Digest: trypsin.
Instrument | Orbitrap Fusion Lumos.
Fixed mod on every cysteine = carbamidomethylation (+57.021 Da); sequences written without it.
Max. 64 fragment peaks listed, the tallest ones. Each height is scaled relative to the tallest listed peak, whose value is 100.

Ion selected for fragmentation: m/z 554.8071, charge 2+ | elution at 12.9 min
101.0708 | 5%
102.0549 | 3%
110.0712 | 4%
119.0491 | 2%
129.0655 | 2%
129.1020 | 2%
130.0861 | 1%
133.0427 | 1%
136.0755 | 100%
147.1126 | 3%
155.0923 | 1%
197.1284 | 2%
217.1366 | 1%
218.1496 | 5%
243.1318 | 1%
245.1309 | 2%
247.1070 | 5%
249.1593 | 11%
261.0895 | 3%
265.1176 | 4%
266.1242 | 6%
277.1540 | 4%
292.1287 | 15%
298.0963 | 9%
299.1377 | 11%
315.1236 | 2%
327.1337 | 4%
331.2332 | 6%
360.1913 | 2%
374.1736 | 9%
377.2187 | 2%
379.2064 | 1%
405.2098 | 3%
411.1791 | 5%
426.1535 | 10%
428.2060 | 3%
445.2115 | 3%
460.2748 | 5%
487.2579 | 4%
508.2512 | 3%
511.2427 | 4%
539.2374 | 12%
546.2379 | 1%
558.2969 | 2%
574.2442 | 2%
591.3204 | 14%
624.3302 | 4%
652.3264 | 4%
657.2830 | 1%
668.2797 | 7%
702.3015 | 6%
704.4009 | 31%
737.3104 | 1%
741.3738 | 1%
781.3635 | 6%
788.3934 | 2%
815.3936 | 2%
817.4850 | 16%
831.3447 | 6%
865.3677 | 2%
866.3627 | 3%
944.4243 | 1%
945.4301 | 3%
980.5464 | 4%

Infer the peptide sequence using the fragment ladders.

For the precursor at m/z 554.8071 in charge state 2+, the neutral mass is 1107.600 Da.

y ladder, starting at 19.018 for water plus a proton, read from the C-terminus:
y1 147.1126: +128.0948 = K
y2 218.1496: +71.0370 = A
y3 331.2332: +113.0836 = L/I
y4 460.2748: +129.0416 = E
y5 591.3204: +131.0456 = M
y6 704.4009: +113.0805 = L/I
y7 817.4850: +113.0841 = L/I
y8 980.5464: +163.0614 = Y
MH+ minus the last y ion: 128.06 = a gap that could be Q, or A + G

b series, N-terminal end first, starting from the mass of a proton (1.007):
b(n) 129.0655: +128.0582 = a gap that could be Q, or A + G
b(n) 292.1287: +163.0632 = Y
b(n) 405.2098: +113.0811 = L/I

So far the sequence reads {128.0582}YLLMELAK, with masses in place of the unread parts. L = Leu or Ile.

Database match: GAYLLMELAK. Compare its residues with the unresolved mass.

GA accounts for the 128.0582 gap (calc. 128.059).
Its calculated mass is 1107.600 Da, and the precursor gives 1107.600.

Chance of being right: 0.99
Peak labels:
136.0755 → imm. Y
704.4009 → y6
817.4850 → y7
292.1287 → b3
591.3204 → y5
249.1593 → internal YL-CO
374.1736 → internal LME
331.2332 → y3
460.2748 → y4
101.0708 → a2
218.1496 → y2
277.1540 → internal YL
980.5464 → y8
487.2579 → internal LLME
405.2098 → b4
147.1126 → y1
445.2115 → internal MELA
261.0895 → internal ME
102.0549 → imm. E
377.2187 → a4
129.0655 → b2
245.1309 → internal LM
129.1020 → y1-H2O
217.1366 → internal LM-CO
130.0861 → y1-NH3
243.1318 → internal EL